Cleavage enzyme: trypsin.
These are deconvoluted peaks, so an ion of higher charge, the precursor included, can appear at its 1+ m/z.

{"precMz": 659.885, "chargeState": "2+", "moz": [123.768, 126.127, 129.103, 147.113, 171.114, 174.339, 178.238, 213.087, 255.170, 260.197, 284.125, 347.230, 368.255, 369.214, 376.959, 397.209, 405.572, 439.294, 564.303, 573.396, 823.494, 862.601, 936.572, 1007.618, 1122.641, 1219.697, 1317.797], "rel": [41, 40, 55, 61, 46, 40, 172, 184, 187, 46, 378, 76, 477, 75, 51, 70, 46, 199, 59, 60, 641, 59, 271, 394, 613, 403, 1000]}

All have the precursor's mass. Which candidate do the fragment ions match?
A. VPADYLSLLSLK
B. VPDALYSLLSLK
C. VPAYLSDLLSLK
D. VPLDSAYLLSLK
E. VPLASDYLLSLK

(B)

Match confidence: 99%
Interpreted peaks:
823.494: y7
1122.641: y10
1219.697: y11
1007.618: y9
284.125: internal-PDA
936.572: y8
213.087: internal-PD
347.230: y3
397.209: internal-PDAL
147.113: y1
573.396: y5
129.103: y1-H2O
260.197: y2